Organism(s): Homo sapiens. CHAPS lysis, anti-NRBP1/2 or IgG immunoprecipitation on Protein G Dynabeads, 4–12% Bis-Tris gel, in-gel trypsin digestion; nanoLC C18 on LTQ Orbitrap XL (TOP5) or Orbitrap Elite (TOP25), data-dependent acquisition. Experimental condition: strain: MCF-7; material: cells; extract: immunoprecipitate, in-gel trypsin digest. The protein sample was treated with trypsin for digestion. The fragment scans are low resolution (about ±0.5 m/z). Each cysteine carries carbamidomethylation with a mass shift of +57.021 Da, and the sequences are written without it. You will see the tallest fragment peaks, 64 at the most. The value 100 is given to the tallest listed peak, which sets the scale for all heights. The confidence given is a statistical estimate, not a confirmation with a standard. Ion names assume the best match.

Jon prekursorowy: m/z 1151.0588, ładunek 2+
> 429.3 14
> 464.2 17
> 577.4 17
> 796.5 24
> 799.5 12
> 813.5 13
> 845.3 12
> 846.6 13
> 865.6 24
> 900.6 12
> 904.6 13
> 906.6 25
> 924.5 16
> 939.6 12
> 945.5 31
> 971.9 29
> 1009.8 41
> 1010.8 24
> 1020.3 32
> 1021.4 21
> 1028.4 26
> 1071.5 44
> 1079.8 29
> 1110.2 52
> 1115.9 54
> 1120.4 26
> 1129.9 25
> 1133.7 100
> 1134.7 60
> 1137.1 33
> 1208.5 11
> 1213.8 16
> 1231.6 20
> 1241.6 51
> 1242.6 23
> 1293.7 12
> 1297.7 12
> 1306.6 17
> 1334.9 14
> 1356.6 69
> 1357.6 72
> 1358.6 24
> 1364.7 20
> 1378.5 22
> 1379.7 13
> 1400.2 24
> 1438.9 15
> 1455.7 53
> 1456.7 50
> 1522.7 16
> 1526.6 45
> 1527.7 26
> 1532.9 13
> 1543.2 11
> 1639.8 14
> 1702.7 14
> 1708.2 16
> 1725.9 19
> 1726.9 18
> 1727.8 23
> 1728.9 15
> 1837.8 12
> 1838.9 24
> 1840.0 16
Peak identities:
464.2 y4
577.4 y5
846.6 b8
924.5 y8
945.5 b9
1071.5 y9
1241.6 y11
1242.6 y11 isotope
1356.6 y12
1357.6 y12 isotope
1455.7 y13
1456.7 y13 isotope
1526.6 y14
1527.7 y14 isotope
1639.8 y15
1726.9 y16
1727.8 y16 isotope
1837.8 b17
Plausible peptides:
1. VFQSLSLAVDGLM(ox)EM(ox)ALDSSR, 0.99
Error: +0.1 ppm
Explained intensity: 36%
Backbone bonds with an ion: 10 of 20
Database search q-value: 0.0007
Species: Homo sapiens
Order not shown by the fragments: V1-L5, G11-L12, E14-A16, D18-R21